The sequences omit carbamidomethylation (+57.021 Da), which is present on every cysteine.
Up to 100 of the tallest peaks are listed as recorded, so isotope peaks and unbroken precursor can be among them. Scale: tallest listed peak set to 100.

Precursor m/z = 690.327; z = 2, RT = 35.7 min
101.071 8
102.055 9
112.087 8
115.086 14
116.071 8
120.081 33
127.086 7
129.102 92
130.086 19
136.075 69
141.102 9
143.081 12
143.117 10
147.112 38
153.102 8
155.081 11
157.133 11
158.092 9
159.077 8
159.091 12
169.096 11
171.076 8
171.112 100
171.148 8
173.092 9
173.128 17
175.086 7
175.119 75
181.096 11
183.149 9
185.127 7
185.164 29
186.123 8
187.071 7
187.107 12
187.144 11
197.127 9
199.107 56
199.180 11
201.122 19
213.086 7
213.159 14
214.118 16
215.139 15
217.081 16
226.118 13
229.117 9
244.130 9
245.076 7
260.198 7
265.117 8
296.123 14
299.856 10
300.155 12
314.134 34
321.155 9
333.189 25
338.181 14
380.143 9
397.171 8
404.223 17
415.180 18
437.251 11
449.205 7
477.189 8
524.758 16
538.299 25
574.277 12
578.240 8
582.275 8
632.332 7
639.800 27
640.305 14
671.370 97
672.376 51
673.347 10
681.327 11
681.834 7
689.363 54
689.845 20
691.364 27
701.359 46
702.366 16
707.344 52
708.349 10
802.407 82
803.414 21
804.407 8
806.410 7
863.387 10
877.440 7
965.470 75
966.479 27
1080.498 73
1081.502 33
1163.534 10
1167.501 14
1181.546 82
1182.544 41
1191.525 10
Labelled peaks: 175.119 is y(1) +R | 338.181 is y(2) +Y | 437.251 is y(3) +V | 538.299 is y(4) +T | 701.359 is y(5) +Y | 802.407 is y(6) +T | 965.470 is y(7) +Y | 1080.498 is y(8) +D | 1181.546 is y(9) +T | 639.800 is y(10)++ +P | 199.107 is b(2) +TP | 300.155 is b(3) +T | 415.180 is b(4) +D | 578.240 is b(5) +Y | 158.092 is y(1)-NH3 | 321.155 is y(2)-NH3 | 1163.534 is y(9)-H2O | 582.275 is y(9)-H2O++ | 181.096 is b(2)-H2O | 397.171 is b(4)-H2O | 171.112 is a(2) | 681.327 is precursor-H2O++ | 173.128 is internal-TV-CO | 201.122 is internal-TV | 217.081 is internal-TD | 265.117 is internal-YT | 296.123 is internal-PTD-H2O | 314.134 is internal-PTD | 380.143 is internal-TDY | 112.087 is Imm-R-NH3 | 136.075 is Imm-Y | 640.305 is y(10)++ 13C | 681.834 is precursor-H2O++ 13C | 702.366 is y(5) 13C | 803.414 is y(6) 13C | 966.479 is y(7) 13C | 1081.502 is y(8) 13C | 1182.544 is y(9) 13C
Top candidate: TPTDYTYTVYR
Confidence: 99%
Modified residues: none
Monoisotopic mass: 1378.6405 Da
Bonds covered: 10 of 10
Precursor neutral mass: 1378.639 Da

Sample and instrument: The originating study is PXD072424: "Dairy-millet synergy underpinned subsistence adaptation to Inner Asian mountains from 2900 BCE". Cleavage enzyme: trypsin. Spectra were acquired on Q Exactive HF.